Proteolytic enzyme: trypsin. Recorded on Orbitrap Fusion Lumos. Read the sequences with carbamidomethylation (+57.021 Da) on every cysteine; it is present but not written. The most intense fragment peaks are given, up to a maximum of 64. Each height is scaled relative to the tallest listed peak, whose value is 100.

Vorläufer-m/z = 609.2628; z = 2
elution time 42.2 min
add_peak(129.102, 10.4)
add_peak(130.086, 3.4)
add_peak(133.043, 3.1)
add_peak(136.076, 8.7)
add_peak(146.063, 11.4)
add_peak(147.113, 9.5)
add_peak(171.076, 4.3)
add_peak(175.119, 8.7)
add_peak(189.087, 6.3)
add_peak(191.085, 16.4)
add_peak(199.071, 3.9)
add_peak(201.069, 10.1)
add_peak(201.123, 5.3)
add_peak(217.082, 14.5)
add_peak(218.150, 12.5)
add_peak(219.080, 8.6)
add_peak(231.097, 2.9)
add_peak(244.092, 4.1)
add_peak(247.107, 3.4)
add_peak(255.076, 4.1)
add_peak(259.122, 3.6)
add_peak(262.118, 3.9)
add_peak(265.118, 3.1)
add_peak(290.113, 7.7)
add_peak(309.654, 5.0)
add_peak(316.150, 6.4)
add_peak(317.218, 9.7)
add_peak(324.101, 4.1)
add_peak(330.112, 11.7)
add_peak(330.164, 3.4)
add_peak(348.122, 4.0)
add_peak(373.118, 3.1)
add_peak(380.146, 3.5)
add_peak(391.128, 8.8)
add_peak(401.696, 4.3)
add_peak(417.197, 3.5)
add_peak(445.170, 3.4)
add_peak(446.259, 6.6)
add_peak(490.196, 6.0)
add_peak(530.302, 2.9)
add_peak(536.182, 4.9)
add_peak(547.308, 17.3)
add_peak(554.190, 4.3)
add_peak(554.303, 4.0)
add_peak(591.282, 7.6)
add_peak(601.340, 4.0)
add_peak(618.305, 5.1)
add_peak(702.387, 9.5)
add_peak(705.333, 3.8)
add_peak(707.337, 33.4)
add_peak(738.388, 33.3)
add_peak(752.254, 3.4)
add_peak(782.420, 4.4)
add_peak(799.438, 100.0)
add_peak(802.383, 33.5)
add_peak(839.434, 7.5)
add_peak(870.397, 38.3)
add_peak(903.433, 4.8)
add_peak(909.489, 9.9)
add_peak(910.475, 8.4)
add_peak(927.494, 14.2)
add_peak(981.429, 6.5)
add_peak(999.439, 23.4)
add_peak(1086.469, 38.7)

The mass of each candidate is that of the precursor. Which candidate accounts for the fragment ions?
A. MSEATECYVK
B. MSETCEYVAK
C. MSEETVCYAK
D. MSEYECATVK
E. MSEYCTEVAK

Result: E, MSEYCTEVAK. Counting the matched b and y ions gives 6 for A, 8 for B, 7 for C, 7 for D and 11 for E.

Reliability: 99%
Explained peaks: 129.102 y1-H2O, 130.086 y1-NH3, 133.043 immonium C(cam), 136.076 immonium Y, 147.113 y1, 191.085 a2, 201.069 b2-H2O, 201.123 y2-NH3, 218.150 y2, 219.080 b2, 317.218 y3, 330.112 b3-H2O, 330.164 internal TEV, 348.122 b3, 373.118 internal CTE-H2O, 380.146 internal SEY, 391.128 internal CTE, 446.259 y4, 490.196 internal CTEV, 547.308 y5, 554.190 internal EYCT, 707.337 y6, 870.397 y7, 981.429 y8-H2O, 999.439 y8, 1086.469 y9
Probably co-isolated: TDVTPSPM(ox)AQR, 2+, precursor 609.79. Ions: 175.119 y1, 217.082 b2, 316.150 b3, 417.197 b4, 618.305 y5, 705.333 y6, 802.383 y7, 903.433 y8